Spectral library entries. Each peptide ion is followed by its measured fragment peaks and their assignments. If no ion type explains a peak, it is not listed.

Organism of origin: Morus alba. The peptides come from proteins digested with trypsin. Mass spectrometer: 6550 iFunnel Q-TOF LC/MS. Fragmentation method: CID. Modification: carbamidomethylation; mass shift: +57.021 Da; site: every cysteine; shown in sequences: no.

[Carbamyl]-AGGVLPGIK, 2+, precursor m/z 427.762
86.0943 = 26 [imm. L/I]
87.0541 = 95 [a1]
115.0487 = 100 [b1]
129.0996 = 17 [y1-H2O]
214.1176 = 18 [internal GGV]
229.0907 = 49 [b3]
300.1653 = 18 [a4]
313.7139 = 17 [y6(2+)]
328.1580 = 25 [b4]
342.2174 = 11 [y7(2+)]
414.2715 = 99 [y4]
441.2404 = 16 [b5]
527.3576 = 74 [y5]
626.4173 = 29 [y6]
683.4462 = 46 [y7]
740.4617 = 77 [y8]
Confidence in the match: 90%

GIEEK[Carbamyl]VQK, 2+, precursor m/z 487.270
72.0796 = 16 [imm. V]
86.0966 = 75 [imm. L/I]
101.0710 = 66 [imm. Q]
143.1162 = 100 [a2]
147.1112 = 15 [y1]
171.1126 = 86 [b2]
257.1597 = 17 [y2-H2O]
374.2414 = 40 [y3]
411.1888 = 25 [b4-H2O]
429.1962 = 23 [b4]
478.7612 = 41 [precursor-NH3(2+)]
786.4013 = 22 [y6-NH3]
803.4211 = 36 [y6]
Confidence in the match: 90%

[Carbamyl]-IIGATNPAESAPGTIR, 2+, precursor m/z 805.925
86.0967 = 81 [imm. L/I]
242.1483 = 28 [internal IGA]
270.1865 = 33 [b2]
327.2005 = 64 [b3]
481.2713 = 34 [b5-H2O]
543.3283 = 71 [y5]
596.3140 = 46 [b6-NH3]
614.3524 = 51 [y6]
662.8250 = 61 [y14-NH3(2+)]
701.3925 = 33 [y7]
718.8823 = 57 [y15-H2O(2+)]
727.8707 = 39 [y15(2+)]
796.9216 = 41 [precursor-H2O(2+)]
998.5286 = 100 [y10]
1213.6010 = 40 [y12]
Confidence in the match: 85%